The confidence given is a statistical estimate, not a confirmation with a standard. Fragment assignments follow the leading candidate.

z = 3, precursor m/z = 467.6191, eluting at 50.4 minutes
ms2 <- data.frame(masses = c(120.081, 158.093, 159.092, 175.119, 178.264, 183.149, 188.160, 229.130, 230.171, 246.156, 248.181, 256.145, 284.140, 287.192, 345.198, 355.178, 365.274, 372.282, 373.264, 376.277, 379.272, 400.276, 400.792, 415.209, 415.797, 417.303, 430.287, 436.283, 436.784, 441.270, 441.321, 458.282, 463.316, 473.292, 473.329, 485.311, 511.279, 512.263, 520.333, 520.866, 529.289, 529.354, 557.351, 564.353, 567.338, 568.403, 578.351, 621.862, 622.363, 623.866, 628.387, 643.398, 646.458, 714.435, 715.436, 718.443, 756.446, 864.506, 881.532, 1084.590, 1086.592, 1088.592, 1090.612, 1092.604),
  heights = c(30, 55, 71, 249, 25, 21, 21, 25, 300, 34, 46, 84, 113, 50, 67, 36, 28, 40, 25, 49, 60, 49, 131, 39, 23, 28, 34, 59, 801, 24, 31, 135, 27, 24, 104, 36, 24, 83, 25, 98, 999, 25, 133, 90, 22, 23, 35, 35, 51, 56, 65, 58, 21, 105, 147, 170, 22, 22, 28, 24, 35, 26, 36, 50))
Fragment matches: 175.12 y1 +R; 246.16 y2 +A; 529.29 y4 +PW; 287.19 b1 +[TMT6plex]-G; 400.28 b2 +L; 379.27 b3++ +K[TMT6plex]; 436.78 b4++ +D; 485.31 b5++ +P; 578.35 b6++ +W; 158.09 y1-NH3; 229.13 y2-NH3; 415.21 y3-NH3; 511.28 y4-H2O; 512.26 y4-NH3; 372.28 a2; 256.15 internal-PW-CO; 284.14 internal-PW; 355.18 internal-PWA; 473.29 internal-K[TMT6plex]D; 159.09 imm W; 230.17 whole tag
Potential peptides:
#1 [TMT6plex]-GLK[TMT6plex]DPWAR, probability 0.99
Modified residues: a TMT 6/10/11-plex tag on the N-terminus and a TMT 6/10/11-plex tag on K3
Chemical formula: C59[13C]8H107N15[15N]2O15
Error: +0.9 ppm
Protein's organism: Cricetulus griseus
Precursor neutral mass: 1399.835 Da

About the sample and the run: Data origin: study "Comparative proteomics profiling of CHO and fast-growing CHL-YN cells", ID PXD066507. The sample material stems from Cricetulus griseus. Recorded for this sample: tmt channels: CHO-K1-IgG cells, CHL-YN-IgG cells, lung tissue (triplicates); fraction: 24. The digesting enzyme was trypsin. Mass spectrometer: Orbitrap Fusion Lumos. Fragmentation method: HCD.